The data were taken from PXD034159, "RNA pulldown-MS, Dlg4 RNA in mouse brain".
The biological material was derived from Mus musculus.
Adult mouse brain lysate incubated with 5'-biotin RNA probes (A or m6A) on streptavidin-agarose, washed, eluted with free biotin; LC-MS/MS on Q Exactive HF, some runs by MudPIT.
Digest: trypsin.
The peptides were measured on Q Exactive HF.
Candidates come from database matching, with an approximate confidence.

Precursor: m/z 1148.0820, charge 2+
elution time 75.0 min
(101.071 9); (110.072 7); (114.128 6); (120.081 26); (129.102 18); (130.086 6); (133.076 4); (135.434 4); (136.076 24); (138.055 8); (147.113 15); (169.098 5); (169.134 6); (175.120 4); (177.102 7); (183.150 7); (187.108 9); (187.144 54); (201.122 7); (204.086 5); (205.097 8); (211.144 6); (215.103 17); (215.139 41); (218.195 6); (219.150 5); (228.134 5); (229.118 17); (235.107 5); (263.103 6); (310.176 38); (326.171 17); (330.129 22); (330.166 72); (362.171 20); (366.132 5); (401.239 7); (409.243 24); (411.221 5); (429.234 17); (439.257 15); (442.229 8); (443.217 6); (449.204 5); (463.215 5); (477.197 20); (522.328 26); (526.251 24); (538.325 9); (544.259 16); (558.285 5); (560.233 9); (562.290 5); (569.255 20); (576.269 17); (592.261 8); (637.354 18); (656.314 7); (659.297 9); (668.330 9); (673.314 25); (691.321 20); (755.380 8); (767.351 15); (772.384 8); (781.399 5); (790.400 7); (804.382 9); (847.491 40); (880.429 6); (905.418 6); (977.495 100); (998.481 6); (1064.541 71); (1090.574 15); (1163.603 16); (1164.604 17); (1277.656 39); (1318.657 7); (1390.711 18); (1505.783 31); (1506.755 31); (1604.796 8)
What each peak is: 120.081 = immonium F | 129.102 = y1-18 | 130.086 = y1-17 | 136.076 = immonium Y | 147.113 = y1 | 183.150 = int(PI-28) | 187.108 = int(DV-28) | 187.144 = a2 | 201.122 = int(ID-28) | 211.144 = int(PI) | 215.103 = int(DV) | 215.139 = b2 | 228.134 = int(IN) | 229.118 = int(ID) | 235.107 = int(DF-28) | 263.103 = int(DF) | 310.176 = y2 | 326.171 = int(PID) | 330.129 = int(DVD) | 330.166 = b3 | 362.171 = int(VDF) | 401.239 = a4 | 409.243 = y3 | 411.221 = b4-18 | 429.234 = b4 | 439.257 = int(PIDL) | 442.229 = int(VDIN) | 477.197 = int(DVDF) | 522.328 = y4 | 526.251 = b5-18 | 538.325 = int(PIDLV) | 544.259 = b5 | 637.354 = y5 | 673.314 = b6-18 | 691.321 = b6 | 772.384 = b7-18 | 790.400 = b7 | 847.491 = y7 | 905.418 = b8 | 1064.541 = y9 | 1163.603 = y10 | 1164.604 = y10 iso1 | 1277.656 = y11 | 1505.783 = y13
Sequence: TIDVDFVDINVGC[Carbamidomethyl]PIDLVYK
Assignment confidence: 99%
Other possibilities: none
Formula: C104H163N23O33S; Calculated mass: 2294.1504 Da; Mass error: -0.4 ppm; Bond coverage: 16 of 19; Protein's organism: Mus musculus; Observed mass: 2294.149 Da